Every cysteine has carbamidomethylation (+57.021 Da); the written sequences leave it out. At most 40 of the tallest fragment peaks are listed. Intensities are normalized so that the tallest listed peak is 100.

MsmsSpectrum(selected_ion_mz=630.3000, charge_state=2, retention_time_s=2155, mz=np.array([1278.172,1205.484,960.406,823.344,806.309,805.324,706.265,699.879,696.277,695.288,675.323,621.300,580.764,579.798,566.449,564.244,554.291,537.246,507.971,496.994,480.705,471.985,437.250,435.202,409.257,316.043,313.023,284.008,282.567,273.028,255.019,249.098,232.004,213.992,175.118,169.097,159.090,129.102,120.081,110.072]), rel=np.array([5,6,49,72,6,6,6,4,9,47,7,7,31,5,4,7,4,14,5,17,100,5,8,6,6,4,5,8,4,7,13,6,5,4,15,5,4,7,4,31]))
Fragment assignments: imm(H) = 110.07, b2-H2O = 169.10, y1 = 175.12, a4 = 409.26, y3 = 435.20, b4 = 437.25, y7++ = 480.71, y8++ = 537.25, y4 = 564.24, y9++ = 580.76, y5 = 695.29, y6-H2O = 805.32, y6-NH3 = 806.31, y6 = 823.34, y7 = 960.41
Match: VSIHQMEMER
Probability: 99%
PTMs: none
Chemical formula: C51H86N16O17S2
Calculated monoisotopic mass: 1258.5798 Da
Precursor mass error: +4.5 ppm
Explained intensity: 72%
Bond coverage: 8 of 9
Taxon: Homo sapiens
Measured neutral mass: 1258.585 Da
Order taken from the database: M8-E9

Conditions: Sample source (organism): Homo sapiens. Enzymatic digestion was performed using trypsin. MS/MS fragmentation: HCD.